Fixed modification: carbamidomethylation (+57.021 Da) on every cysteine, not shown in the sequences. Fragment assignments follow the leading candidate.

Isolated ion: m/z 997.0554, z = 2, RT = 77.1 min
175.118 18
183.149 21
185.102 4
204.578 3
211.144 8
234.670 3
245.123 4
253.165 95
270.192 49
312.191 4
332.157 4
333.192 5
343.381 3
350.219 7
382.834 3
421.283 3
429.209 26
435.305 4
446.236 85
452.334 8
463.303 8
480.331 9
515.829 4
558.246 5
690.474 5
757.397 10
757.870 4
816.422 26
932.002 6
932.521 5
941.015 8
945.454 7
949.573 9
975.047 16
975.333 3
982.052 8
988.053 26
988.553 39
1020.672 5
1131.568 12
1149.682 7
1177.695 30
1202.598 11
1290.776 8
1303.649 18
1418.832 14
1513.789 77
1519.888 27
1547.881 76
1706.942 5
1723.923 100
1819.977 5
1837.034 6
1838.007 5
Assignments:
y1 175.12
internal PI-CO 183.15
internal PI 211.14
y2-NH3 245.12
b2-NH3 253.17
b2 270.19
internal PIT 312.19
y3-NH3 332.16
b3-NH3 350.22
internal PIPI 421.28
y4-NH3 429.21
y4 446.24
a4 452.33
b4-NH3 463.30
b4 480.33
b10-H2O^2 515.83
y5-NH3 558.25
b6 690.47
y14^2 757.40
y7 816.42
y17-NH3^2 932.00
y8 945.45
b9 949.57
prec-H2O^2 988.05
prec-NH3^2 988.55
y10 1131.57
b11 1177.70
y11 1202.60
b12 1290.78
y12 1303.65
b13 1418.83
y14 1513.79
a14 1519.89
b14 1547.88
y16 1723.92
Putative peptide: LRPIPITASVEIQEPSSR
Conf.: very high
Mods: none
Molecular formula: C87H149N25O28
Calculated monoisotopic mass: 1992.1004 Da
Precursor mass error: -2.1 ppm
Intensity explained: 89%
Bonds covered: 12 of 17
Neutral mass: 1992.096 Da
Stretches of unproven order: L1-R2, P3-I4, P5-I6, P15-S17

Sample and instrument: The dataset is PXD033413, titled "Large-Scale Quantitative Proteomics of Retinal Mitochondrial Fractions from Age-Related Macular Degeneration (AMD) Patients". Derived from Homo sapiens. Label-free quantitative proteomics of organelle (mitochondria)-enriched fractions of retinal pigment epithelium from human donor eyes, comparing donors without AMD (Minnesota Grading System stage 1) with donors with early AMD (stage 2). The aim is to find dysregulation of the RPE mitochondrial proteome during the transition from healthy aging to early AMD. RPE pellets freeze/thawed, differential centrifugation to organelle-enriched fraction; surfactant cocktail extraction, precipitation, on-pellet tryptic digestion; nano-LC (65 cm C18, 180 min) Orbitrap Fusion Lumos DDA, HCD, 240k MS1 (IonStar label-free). Peptides were generated by digestion with trypsin. Measured on Orbitrap Fusion Lumos.